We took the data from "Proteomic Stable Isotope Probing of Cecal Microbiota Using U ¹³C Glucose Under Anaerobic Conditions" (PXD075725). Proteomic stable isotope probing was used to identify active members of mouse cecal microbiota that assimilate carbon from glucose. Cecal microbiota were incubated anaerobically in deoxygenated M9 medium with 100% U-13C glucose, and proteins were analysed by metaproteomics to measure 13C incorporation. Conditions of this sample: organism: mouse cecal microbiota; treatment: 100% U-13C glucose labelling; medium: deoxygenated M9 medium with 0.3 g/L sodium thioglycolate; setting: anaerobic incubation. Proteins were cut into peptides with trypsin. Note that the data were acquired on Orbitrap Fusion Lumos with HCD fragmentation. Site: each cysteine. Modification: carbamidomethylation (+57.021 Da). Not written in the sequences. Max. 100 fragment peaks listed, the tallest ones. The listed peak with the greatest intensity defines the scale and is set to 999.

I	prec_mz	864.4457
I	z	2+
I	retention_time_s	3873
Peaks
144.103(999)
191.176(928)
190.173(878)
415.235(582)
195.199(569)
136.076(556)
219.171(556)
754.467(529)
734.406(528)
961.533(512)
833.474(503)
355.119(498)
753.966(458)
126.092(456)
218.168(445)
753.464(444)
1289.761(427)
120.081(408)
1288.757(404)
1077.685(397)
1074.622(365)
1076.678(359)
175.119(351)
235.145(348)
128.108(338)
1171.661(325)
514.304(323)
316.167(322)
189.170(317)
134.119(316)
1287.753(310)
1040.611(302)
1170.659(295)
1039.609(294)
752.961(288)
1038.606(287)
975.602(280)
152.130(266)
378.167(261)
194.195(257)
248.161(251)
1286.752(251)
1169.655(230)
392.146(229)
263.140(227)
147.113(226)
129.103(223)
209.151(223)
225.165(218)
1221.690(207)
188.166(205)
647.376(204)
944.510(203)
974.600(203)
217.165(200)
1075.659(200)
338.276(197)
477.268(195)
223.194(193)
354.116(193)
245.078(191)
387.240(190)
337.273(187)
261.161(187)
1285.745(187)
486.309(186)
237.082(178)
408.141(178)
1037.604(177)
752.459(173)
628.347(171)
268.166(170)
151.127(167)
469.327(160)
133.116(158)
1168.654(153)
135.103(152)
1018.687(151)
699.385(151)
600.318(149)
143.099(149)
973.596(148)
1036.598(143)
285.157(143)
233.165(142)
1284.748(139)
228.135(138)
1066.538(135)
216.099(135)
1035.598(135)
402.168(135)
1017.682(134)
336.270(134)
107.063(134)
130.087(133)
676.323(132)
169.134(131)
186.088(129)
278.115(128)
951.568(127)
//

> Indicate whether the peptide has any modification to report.
No, there is none to report.

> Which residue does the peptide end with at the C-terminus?
Lysine, symbol K.

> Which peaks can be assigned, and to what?
120.081 = imm(F), 129.103 = y1-18, 130.087 = y1-17, 136.076 = imm(Y), 147.113 = y1, 235.145 = a2, 248.161 = y2, 263.140 = b2, 378.167 = b3, 477.268 = y5, 647.376 = y7, 734.406 = y8, 833.474 = y9, 944.510 = y10-17, 961.533 = y10, 1074.622 = y11, 1221.690 = y12

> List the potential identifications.
1. VYDEFLQVSGLSAATK (99%)